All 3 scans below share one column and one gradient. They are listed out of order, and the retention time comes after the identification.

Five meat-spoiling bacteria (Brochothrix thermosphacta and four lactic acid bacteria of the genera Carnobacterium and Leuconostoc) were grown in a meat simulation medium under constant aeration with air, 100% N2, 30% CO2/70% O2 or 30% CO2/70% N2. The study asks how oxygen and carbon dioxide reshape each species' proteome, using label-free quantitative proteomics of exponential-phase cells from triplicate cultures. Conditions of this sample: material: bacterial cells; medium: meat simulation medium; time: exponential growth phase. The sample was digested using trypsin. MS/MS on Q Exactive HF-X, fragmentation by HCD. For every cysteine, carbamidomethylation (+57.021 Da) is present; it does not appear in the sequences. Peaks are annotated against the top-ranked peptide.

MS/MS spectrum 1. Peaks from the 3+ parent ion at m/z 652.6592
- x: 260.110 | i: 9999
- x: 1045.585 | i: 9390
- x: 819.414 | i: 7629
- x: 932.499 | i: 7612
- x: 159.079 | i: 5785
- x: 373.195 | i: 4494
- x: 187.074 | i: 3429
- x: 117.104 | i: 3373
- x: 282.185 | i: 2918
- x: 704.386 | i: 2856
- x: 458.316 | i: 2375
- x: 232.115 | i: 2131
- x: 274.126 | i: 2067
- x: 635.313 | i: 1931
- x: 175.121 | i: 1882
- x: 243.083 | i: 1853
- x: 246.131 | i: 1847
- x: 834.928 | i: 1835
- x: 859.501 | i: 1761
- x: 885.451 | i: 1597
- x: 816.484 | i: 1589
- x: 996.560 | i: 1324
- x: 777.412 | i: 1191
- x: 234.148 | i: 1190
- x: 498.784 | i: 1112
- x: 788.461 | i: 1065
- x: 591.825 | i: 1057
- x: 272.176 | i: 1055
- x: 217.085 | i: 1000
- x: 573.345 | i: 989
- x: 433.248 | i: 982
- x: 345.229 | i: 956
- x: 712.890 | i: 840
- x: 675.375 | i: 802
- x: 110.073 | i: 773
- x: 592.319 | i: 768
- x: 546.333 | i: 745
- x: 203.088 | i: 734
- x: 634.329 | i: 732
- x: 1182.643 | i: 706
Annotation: 110.073: imm. H | 159.079: a2 | 187.074: b2 | 234.148: y2 | 433.248: y4 | 498.784: y9^2 | 546.333: y5 | 591.825: y10^2 | 675.375: y6 | 712.890: y12^2 | 777.412: y13^2 | 788.461: y7 | 834.928: y14^2 | 859.501: y8 | 885.451: y15^2 | 996.560: y9 | 1182.643: y10
Peptide matches:
1) DATDEEIWHALEIAQSK (0.85)
2) DATDEELWHALEIAQSK (0.15)
Looks chimeric with: VCLIDMDIGLR, 2+, precursor 652.85. Ions: 175.121: y1 | 260.110: b2 | 345.229: y3 | 373.195: b3 | 458.316: y4 | 573.345: y5 | 704.386: y6 | 819.414: y7 | 932.499: y8 | 1045.585: y9
tR = 57.9 min

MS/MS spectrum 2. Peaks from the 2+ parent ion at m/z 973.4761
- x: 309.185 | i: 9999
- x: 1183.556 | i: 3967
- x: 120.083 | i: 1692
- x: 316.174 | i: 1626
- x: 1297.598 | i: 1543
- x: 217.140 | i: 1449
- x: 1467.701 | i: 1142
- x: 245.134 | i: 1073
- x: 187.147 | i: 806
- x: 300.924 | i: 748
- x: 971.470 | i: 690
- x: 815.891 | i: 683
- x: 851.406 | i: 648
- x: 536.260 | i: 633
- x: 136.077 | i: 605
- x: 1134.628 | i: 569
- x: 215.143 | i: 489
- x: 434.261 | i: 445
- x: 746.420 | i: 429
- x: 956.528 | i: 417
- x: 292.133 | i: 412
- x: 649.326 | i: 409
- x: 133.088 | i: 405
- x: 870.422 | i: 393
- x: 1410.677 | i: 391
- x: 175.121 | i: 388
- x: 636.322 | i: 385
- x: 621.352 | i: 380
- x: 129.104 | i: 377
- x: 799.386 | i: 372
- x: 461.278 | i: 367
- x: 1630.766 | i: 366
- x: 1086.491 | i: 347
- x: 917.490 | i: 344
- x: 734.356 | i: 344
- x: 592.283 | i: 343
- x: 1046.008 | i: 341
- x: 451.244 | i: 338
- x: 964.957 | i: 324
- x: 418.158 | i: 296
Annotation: 136.077: imm. Y | 175.121: y1 | 217.140: a2 | 245.134: b2 | 292.133: int. AYG | 316.174: b3 | 434.261: y3 | 536.260: b5 | 592.283: y10^2 | 636.322: y5 | 734.356: y13^2 | 799.386: y6 | 815.891: y14^2 | 851.406: y15^2 | 870.422: y7 | 964.957: p-NH3^2 | 971.470: y8 | 1086.491: y9 | 1183.556: y10 | 1297.598: y11 | 1410.677: y12 | 1467.701: y13 | 1630.766: y14
Peptide matches:
1) MIAYGLNPDTAYSDMKR (0.99)
tR = 46.2 min

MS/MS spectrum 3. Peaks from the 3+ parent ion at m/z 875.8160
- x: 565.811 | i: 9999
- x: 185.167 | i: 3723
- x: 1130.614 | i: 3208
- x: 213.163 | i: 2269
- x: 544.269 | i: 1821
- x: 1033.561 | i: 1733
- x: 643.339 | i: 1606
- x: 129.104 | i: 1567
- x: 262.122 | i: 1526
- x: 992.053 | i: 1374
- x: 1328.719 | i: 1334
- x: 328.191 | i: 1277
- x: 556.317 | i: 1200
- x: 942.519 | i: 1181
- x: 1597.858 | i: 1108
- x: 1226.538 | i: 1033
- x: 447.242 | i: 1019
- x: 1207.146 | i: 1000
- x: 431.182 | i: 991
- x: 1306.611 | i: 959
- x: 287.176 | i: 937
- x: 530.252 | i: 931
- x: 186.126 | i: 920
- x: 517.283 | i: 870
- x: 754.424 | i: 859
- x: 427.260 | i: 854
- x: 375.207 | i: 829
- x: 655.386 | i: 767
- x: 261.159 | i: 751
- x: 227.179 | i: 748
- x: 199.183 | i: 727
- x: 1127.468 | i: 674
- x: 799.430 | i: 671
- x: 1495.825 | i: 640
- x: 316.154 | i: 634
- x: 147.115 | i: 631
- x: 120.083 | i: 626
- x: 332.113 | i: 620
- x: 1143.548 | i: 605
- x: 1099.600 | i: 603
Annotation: 120.083: imm. F | 129.104: y1-H2O | 147.115: y1 | 185.167: a2 | 186.126: int. GK | 213.163: b2 | 261.159: y2 | 287.176: int. TGK | 316.154: int. TDV | 328.191: b3 | 332.113: int. DTD | 431.182: int. DTDV | 447.242: y3 | 517.283: y9^2 | 544.269: b5 | 565.811: y10^2 | 643.339: b6 | 799.430: y15^2 | 942.519: y18^2 | 992.053: y19^2 | 1033.561: y9 | 1130.614: y10 | 1207.146: y23^2 | 1328.719: y12 | 1495.825: b15 | 1597.858: y15
Peptide matches:
1) VLDTDVVTGKPATPTPPGVFSVWNK (0.99)
tR = 54.6 min